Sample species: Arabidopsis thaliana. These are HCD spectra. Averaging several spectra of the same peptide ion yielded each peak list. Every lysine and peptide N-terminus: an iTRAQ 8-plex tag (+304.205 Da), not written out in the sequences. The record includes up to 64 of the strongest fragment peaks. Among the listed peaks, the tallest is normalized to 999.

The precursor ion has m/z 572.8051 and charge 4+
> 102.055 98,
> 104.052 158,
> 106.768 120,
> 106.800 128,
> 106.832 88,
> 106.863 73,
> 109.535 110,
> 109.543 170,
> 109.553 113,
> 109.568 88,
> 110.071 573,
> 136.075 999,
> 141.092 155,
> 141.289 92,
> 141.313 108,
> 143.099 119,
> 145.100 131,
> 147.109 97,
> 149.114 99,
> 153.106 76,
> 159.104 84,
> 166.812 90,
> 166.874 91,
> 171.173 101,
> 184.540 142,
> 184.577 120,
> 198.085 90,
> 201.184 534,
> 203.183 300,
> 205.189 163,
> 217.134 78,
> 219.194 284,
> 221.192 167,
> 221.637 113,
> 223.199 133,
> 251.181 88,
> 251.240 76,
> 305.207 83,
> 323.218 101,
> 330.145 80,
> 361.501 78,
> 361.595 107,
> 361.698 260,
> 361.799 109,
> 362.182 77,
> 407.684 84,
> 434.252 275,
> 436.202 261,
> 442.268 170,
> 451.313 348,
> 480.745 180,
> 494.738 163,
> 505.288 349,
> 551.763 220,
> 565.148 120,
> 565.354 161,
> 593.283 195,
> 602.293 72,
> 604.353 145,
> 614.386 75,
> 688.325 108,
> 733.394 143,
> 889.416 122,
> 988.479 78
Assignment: HMDGSGVNTYMLINK
Certainty: confident, 99%
Mods: only the fixed ones; Share of listed intensity explained: 38%; From protein: Catalase-2 (CAT2, P25819); Organism: Arabidopsis thaliana
Annotation: {"451.313": "y(1)", "565.354": "y(2)", "442.268": "b(1)", "221.637": "b(1)²⁺", "688.325": "b(3)", "889.416": "b(6)", "988.479": "b(7)", "494.738": "b(7)²⁺", "551.763": "b(8)²⁺", "602.293": "b(9)²⁺", "407.684": "b(5)-H2O²⁺", "436.202": "b(6)-H2O²⁺", "593.283": "b(9)-H2O²⁺", "104.052": "immonium M", "110.071": "immonium H", "136.075": "immonium Y", "305.207": "whole tag"}